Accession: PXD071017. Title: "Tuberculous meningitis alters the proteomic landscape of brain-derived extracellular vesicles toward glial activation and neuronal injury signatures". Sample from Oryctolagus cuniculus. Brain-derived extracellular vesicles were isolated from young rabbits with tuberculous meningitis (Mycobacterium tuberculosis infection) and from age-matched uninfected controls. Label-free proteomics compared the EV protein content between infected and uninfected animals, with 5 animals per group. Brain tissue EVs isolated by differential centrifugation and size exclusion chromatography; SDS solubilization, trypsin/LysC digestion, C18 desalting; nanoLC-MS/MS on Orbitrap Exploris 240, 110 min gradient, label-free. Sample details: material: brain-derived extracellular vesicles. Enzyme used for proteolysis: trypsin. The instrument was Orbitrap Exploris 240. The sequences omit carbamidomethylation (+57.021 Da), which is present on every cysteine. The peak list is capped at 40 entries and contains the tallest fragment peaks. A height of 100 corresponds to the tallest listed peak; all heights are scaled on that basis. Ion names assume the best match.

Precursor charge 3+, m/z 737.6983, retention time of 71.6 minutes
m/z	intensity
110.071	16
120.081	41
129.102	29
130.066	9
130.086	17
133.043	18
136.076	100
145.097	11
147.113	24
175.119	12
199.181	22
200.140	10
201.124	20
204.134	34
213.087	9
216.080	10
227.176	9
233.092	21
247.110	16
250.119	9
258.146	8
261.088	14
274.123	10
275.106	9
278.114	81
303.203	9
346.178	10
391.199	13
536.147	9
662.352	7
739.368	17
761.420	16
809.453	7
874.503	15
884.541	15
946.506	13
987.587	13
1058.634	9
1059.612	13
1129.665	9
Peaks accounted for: H immonium 110.07 | y1-H2O 129.10 | y1-NH3 130.09 | C(cam) immonium 133.04 | Y immonium 136.08 | y1 147.11 | internal II-CO 199.18 | internal TV 201.12 | y2 204.13 | internal II 227.18 | a2 250.12 | internal TVG 258.15 | b2-NH3 261.09 | internal IC 274.12 | b2 278.11 | y3 303.20 | b3 391.20 | internal CMED 536.15 | y8 946.51
Likeliest peptide: YNIICMEDLIHEIYTVGK
Conf.: strong, 90%
PTMs: only the fixed ones
Chemical formula: C99H155N23O30S2
Share of listed intensity explained: 62%
Cleavages seen: 6 of 17
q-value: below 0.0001
Observed mass: 2210.073 Da
Residues whose order the peaks leave open: Y1-N2, I4-I10, H11-T15